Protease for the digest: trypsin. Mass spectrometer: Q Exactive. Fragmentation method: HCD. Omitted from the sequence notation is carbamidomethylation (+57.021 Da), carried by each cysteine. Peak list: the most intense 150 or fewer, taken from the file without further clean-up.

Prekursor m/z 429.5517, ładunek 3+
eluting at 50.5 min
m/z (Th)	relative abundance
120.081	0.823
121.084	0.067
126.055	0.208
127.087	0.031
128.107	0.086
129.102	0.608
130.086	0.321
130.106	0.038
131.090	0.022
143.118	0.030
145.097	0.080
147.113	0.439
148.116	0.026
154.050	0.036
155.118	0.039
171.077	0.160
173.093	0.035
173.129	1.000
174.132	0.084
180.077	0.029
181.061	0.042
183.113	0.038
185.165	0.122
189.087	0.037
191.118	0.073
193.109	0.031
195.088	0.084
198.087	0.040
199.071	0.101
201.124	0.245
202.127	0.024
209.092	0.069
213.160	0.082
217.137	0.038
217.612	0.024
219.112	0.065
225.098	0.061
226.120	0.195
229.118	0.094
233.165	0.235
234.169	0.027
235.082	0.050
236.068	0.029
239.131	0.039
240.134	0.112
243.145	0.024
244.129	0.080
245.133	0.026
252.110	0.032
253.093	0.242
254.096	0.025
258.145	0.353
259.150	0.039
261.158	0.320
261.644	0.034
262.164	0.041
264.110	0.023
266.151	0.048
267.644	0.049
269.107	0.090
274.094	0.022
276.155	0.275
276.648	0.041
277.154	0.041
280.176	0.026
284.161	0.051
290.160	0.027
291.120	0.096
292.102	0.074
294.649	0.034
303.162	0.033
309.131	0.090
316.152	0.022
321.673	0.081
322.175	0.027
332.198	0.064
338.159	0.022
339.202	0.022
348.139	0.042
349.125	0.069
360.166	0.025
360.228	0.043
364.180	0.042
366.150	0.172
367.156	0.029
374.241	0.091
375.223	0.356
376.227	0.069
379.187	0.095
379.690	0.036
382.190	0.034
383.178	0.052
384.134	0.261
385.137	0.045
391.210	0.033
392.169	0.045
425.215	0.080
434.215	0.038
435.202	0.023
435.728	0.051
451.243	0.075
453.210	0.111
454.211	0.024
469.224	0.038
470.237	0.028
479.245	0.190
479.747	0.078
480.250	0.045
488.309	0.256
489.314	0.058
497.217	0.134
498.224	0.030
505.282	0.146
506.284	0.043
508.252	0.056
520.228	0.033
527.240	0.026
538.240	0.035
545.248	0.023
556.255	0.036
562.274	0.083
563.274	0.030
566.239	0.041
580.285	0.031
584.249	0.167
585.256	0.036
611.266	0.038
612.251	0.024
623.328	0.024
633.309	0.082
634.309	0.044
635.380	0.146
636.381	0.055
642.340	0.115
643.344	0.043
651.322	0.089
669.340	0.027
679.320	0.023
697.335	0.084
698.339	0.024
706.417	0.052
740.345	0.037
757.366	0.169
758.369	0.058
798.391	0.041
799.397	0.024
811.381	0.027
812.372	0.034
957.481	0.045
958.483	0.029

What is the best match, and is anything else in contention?
ESISIDHMINK, 99%

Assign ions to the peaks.
y1: 147.113
y2: 261.158
y3: 374.241
y4: 505.282
y5: 642.340
y5(2+): 321.673
y6: 757.366
y6(2+): 379.187
y7(2+): 435.728
y8: 957.481
y8(2+): 479.245
y1-H2O: 129.102
y1-NH3: 130.086
y2-H2O: 243.145
y2-NH3: 244.129
y6-NH3: 740.345
y8-H2O(2+): 470.237
b2-H2O: 199.071
a2: 189.087
y1-H2O M+1: 130.106
y1-NH3 M+1: 131.090
y1 M+1: 148.116
y2-NH3 M+1: 245.133
y2 M+1: 262.164
y5(2+) M+1: 322.175
y6(2+) M+1: 379.690
y8(2+) M+1: 479.747
y8(2+) M+2: 480.250
y4 M+1: 506.284
y5 M+1: 643.344
y6 M+1: 758.369
y8 M+1: 958.483